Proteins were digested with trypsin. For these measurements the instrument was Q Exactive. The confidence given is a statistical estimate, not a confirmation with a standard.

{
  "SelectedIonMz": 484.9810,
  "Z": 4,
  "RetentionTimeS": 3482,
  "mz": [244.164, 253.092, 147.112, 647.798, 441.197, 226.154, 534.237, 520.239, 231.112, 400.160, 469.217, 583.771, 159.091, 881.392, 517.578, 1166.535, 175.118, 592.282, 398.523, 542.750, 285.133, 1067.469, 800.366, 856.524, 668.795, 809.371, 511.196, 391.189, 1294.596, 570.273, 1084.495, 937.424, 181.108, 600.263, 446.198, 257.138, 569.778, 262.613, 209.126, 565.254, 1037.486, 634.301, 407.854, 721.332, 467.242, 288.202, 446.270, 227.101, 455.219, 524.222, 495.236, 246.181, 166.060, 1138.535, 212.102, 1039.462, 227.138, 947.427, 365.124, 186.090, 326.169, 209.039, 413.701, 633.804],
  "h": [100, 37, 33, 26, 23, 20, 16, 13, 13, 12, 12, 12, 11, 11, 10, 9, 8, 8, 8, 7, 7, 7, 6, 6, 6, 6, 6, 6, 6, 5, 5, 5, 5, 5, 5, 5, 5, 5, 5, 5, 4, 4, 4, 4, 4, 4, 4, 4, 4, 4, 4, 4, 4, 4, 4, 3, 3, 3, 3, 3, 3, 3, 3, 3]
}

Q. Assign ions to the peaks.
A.
147.112	y1 +K
244.164	y2 +P
391.189	y9^3
495.236	b4
881.392	b7 +DRD
441.197	b7^2
1067.469	b8 +W
534.237	b8^2
1166.535	b9 +V
583.771	b9^2
1294.596	b10 +Q
647.798	b10^2
721.332	b11^2 +F
565.254	b13^3 +HD
226.154	y2-H2O
227.138	y2-NH3
231.112	a2
467.242	a4
1138.535	a9
253.092	internal HD
257.138	internal FH-CO
285.133	internal FH
400.160	internal FHD
524.222	internal HDRD
159.091	imm(W)

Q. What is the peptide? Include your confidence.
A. (-17.03)-QFVHDRDWVQFHDPK
Chance of being right: 99%